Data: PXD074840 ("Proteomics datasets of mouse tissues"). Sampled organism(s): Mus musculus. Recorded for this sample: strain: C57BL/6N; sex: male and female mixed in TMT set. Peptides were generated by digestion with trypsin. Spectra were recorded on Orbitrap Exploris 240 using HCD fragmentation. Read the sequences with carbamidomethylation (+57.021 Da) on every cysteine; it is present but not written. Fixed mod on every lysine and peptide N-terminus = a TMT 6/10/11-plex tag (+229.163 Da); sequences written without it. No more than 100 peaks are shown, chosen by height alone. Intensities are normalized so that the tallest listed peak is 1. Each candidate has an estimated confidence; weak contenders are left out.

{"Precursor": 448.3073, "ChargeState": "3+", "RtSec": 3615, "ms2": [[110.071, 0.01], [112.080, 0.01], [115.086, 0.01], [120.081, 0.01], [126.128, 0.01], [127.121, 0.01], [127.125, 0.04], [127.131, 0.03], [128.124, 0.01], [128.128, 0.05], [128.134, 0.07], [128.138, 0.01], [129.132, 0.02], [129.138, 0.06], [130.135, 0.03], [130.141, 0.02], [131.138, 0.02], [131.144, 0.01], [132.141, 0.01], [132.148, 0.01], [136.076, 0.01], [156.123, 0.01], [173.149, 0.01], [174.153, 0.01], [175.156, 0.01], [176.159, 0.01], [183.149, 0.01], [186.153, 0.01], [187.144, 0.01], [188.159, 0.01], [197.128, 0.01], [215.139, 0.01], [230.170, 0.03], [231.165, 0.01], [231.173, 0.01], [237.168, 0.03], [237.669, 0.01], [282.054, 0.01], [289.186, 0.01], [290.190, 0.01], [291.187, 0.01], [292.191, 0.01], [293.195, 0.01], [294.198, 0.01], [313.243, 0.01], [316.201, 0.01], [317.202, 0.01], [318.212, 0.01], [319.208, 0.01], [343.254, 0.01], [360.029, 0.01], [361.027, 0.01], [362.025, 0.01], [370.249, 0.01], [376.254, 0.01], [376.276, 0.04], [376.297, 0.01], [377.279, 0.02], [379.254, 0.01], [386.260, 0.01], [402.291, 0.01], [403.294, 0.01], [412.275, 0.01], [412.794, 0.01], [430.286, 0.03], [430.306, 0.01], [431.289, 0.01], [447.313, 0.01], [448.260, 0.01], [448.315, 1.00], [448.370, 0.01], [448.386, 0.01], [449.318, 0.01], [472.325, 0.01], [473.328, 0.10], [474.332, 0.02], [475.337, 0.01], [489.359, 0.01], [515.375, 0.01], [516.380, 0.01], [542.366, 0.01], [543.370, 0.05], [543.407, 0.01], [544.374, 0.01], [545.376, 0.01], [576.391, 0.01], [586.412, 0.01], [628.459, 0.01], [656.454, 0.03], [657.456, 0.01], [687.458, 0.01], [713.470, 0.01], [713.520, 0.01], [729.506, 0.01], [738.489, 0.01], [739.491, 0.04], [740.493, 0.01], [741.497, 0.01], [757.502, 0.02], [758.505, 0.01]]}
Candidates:
1) SIILTIPK, 99%
Modified residues: only the fixed ones | Calculated monoisotopic mass: 1341.9001 Da | Bond coverage: 7 of 7 | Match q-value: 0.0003 | Species: Mus musculus | Residues the ladder does not order: none
Labelled peaks: 376.276 = y1, 473.328 = y2, 237.168 = y2^2, 586.412 = y3, 687.458 = y4, 317.202 = b1, 430.286 = b2, 543.370 = b3, 656.454 = b4, 757.502 = b5, 412.275 = b2-H2O, 739.491 = b5-H2O, 402.291 = a2, 515.375 = a3, 628.459 = a4, 729.506 = a5, 187.144 = internal LT-CO, 197.128 = internal LT-H2O, 215.139 = internal LT, 230.170 = cleaved tag, 126.128 = tag reporter, 127.121 = tag reporter, 127.125 = tag reporter, 127.131 = tag reporter, 128.124 = tag reporter, 128.128 = tag reporter, 128.134 = tag reporter, 128.138 = tag reporter, 129.132 = tag reporter, 129.138 = tag reporter, 130.135 = tag reporter, 130.141 = tag reporter, 131.138 = tag reporter, 131.144 = tag reporter, 132.141 = tag reporter iso1, 132.148 = tag reporter iso1, 237.669 = y2^2 iso1, 377.279 = y1 iso1, 403.294 = a2 iso1, 431.289 = b2 iso1, 474.332 = y2 iso1, 475.337 = y2 iso2, 516.380 = a3 iso1, 544.374 = b3 iso1, 545.376 = b3 iso2, 657.456 = b4 iso1, 740.493 = b5-H2O iso1, 741.497 = b5-H2O iso2, 758.505 = b5 iso1